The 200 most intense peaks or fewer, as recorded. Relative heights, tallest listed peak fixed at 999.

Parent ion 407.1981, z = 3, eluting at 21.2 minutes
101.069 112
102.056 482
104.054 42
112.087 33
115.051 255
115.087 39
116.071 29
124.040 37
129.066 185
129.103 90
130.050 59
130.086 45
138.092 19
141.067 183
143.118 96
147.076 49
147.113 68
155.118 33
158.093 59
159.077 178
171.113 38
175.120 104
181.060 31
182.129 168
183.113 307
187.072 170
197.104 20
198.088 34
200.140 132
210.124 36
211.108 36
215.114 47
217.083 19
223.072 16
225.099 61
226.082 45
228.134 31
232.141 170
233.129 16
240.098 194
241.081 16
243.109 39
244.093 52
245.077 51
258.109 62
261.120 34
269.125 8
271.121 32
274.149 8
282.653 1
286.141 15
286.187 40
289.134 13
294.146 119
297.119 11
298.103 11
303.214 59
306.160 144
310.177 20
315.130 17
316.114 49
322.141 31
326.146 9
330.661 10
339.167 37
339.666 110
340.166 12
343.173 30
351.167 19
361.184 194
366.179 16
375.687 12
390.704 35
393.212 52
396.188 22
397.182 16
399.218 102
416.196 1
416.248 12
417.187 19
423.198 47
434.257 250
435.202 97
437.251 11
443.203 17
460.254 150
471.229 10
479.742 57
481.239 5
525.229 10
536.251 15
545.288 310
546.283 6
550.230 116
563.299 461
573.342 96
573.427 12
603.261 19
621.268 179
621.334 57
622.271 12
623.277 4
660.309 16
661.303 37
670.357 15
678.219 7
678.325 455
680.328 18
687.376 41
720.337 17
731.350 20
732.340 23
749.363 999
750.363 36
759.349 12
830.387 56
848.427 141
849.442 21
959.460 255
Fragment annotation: 102.056: imm(E) | 104.054: imm(M) | 112.087: imm(R-NH3) | 115.051: b(2) | 129.103: y(1)-H2O | 130.086: y(1)-NH3 | 143.118: int(VA-CO) | 147.113: y(1) | 159.077: int(GE-CO) | 171.113: int(VA) | 187.072: int(GE) | 200.140: int(QV-CO) | 217.083: int(DE-CO) | 226.082: b(3)-H2O | 228.134: int(QV) | 240.098: int(EQ-H2O) | 244.093: b(3) | 245.077: int(DE) | 258.109: int(EQ) | 286.141: int(VAD) | 286.187: y(2)-NH3 | 297.119: int(GEQ-H2O) | 298.103: int(ADE-H2O) | 303.214: y(2) | 315.130: int(GEQ) | 316.114: int(ADE) | 330.661: y(5)-H2O(2+) | 339.666: y(5)(2+) | 340.166: y(5)(2+) 13C | 366.179: y(6)-H2O(2+) | 416.248: y(3)-H2O | 434.257: y(3) | 479.742: y(8)-H2O(2+) | 525.229: b(6)-NH3 | 545.288: y(4)-H2O | 563.299: y(4) | 660.309: y(5)-H2O | 661.303: y(5)-NH3 | 678.325: y(5) | 731.350: y(6)-H2O | 732.340: y(6)-NH3 | 749.363: y(6) | 750.363: y(6) 13C | 848.427: y(7) | 959.460: y(8)-NH3
Match: GGEQVADEMRK
Probability correct: 99%
PTMs: none
Monoisotopic mass: 1218.5663 Da
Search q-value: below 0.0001
Precursor neutral mass: 1218.572 Da

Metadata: The sample: material: cell pellet. Proteolysis was carried out with trypsin. The peptides were measured on Q Exactive.